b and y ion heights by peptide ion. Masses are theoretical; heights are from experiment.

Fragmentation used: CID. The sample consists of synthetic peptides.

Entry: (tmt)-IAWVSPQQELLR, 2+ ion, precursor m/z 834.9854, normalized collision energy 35
1494.852 1000 b11
1381.768 700 b10
1326.716 9102 y11
1268.684 1300 b9
1255.679 5801 y10
1139.641 500 b8
1069.600 6699 y9
1011.582 900 b7
970.532 10000 y8
883.524 4700 b6
786.471 4800 b5
699.439 5898 b4
658.388 300 y5
600.371 6401 b3
530.330 200 y4
414.291 5200 b2
401.287 800 y3
343.254 3701 b1
288.203 100 y2

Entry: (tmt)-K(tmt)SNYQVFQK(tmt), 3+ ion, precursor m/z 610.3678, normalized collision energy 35
1325.762 100 b7
1242.668 200 y8
1178.693 200 b6
1079.625 200 b5
1041.593 200 y6
951.566 300 b4
878.530 700 y5
788.503 600 b3
750.471 2700 y4
727.414 2400 b8++
674.460 300 b2
663.385 3301 b7++
651.403 6602 y3
589.850 10000 b6++
587.428 1801 b1
578.322 3799 y7++
540.316 9702 b5++
504.334 3701 y2
476.287 2100 b4++
439.768 100 y5++
394.755 1500 b3++
376.276 4099 y1
337.734 200 b2++
326.205 200 y3++
294.218 400 b1++

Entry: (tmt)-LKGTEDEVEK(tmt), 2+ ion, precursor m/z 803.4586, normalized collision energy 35
1263.663 200 y9
1230.641 6299 b9
1101.599 3899 b8
977.499 10000 y6
848.456 7100 y5
758.461 10000 b5
629.418 5298 b4
615.824 600 b9++
505.318 4299 y2
471.349 300 b2
376.276 8198 y1
343.254 500 b1

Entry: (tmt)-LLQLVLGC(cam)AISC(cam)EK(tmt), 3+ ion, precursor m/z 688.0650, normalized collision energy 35
1397.839 244 b11
1310.807 732 b10
1197.723 1219 b9
1153.554 244 y8
1126.686 732 b8
966.655 732 b7
936.502 488 y6
909.633 2683 b6
865.465 2196 y5
796.549 3660 b5
752.381 10000 y4
697.481 976 b4
665.349 6831 y3
633.823 732 y9++
584.397 976 b3
577.281 1708 y8++
548.770 732 y7++
505.318 7808 y2
468.755 488 y6++
456.338 2927 b2
433.236 1219 y5++
376.276 9267 y1
343.254 488 b1
333.178 488 y3++

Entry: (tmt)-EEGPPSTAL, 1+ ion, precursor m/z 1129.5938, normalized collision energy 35
998.499 10000 b8
927.462 6499 b7
826.414 3501 b6
771.388 600 y8
739.382 700 b5
642.346 2800 y7
585.324 4800 y6
545.277 3799 b3
488.271 6001 y5
359.213 1500 b1

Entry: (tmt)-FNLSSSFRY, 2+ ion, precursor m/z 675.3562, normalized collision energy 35
1012.530 2600 b7
973.474 3401 y8
865.462 3201 b6
859.431 1700 y7
778.430 2000 b5
746.347 2200 y6
691.398 2600 b4
659.315 1100 y5
604.366 2900 b3
584.819 10000 b8++
572.283 700 y4
491.282 2600 b2
485.251 600 y3
430.219 100 y7++
377.239 1700 b1
373.677 500 y6++
338.182 400 y2
330.161 100 y5++